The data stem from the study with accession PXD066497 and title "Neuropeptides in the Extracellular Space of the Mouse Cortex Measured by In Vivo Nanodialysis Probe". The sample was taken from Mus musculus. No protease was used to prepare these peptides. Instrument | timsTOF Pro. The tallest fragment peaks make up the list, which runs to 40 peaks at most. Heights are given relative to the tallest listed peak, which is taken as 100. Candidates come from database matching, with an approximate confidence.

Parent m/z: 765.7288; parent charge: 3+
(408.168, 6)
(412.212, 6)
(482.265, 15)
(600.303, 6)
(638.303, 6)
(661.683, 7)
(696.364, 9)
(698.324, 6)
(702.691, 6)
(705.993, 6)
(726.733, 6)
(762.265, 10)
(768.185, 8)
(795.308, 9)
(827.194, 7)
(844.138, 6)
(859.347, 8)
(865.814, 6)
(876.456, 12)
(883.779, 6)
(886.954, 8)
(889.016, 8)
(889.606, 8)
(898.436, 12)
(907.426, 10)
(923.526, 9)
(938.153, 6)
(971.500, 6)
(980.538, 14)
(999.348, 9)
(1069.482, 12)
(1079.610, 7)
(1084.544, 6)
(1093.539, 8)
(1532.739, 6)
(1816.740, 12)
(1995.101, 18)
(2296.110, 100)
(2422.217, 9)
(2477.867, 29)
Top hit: FEEHTQSPIFVGKVVDPTHK (prob. 90%)
PTMs: none; Molecular formula: C105H159N27O31; Theoretical neutral mass: 2294.1695 Da; Precursor mass error: -2.2 ppm; Intensity explained: 19%; Backbone bonds with an ion: 7 of 19; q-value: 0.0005; Neutral mass: 2294.165 Da; Residues the ladder does not order: F1-S7, P8-I9, K13-V14, V15-D16, P17-K20
Identified fragments: 482.265: y4; 696.364: y6; 859.347: b7; 898.436: b16-H2O++; 923.526: y8; 980.538: y9; 1069.482: b9; 1079.610: y10